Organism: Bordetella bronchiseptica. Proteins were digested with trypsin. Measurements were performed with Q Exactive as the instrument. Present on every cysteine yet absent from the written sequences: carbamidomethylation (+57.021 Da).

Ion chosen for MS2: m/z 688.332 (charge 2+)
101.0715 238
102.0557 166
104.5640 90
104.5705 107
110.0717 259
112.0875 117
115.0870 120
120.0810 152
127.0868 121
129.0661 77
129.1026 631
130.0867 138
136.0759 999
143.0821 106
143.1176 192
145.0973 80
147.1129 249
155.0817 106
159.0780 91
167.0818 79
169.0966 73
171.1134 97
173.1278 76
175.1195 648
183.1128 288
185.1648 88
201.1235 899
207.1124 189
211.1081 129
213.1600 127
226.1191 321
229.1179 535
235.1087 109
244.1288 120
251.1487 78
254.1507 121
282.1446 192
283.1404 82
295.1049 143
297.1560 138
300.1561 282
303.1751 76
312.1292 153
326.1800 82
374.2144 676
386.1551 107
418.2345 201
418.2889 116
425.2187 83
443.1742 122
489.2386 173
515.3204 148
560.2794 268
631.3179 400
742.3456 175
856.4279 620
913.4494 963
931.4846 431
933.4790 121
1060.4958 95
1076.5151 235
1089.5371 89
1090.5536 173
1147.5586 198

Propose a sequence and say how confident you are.
EVAYGPQAADAGAR (high, 99%)

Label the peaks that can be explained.
101.0715 [Q immonium]; 102.0557 [a1]; 112.0875 [R-NH3 immonium]; 115.0870 [internal-AA-CO]; 127.0868 [internal-GP-CO]; 129.0661 [internal-AG]; 136.0759 [Y immonium]; 143.0821 [internal-AA]; 143.1176 [internal-VA-CO]; 155.0817 [internal-GP]; 171.1134 [internal-VA]; 175.1195 [y1]; 201.1235 [a2]; 207.1124 [internal-AY-CO]; 211.1081 [b2-H2O]; 226.1191 [internal-PQ]; 229.1179 [b2]; 235.1087 [internal-AY]; 282.1446 [b3-H2O]; 283.1404 [internal-GPQ]; 297.1560 [internal-PQA]; 300.1561 [b3]; 303.1751 [y3]; 374.2144 [y4]; 489.2386 [y5]; 560.2794 [y6]; 631.3179 [y7]; 742.3456 [y8-NH3]; 856.4279 [y9]; 913.4494 [y10]; 1076.5151 [y11]; 1147.5586 [y12]

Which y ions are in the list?
y1, y3, y4, y5, y6, y7, y9, y10, y11 and y12.

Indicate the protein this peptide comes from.
Tryptophan--tRNA ligase (trpS, Q7WGI7), residues 421 to 434.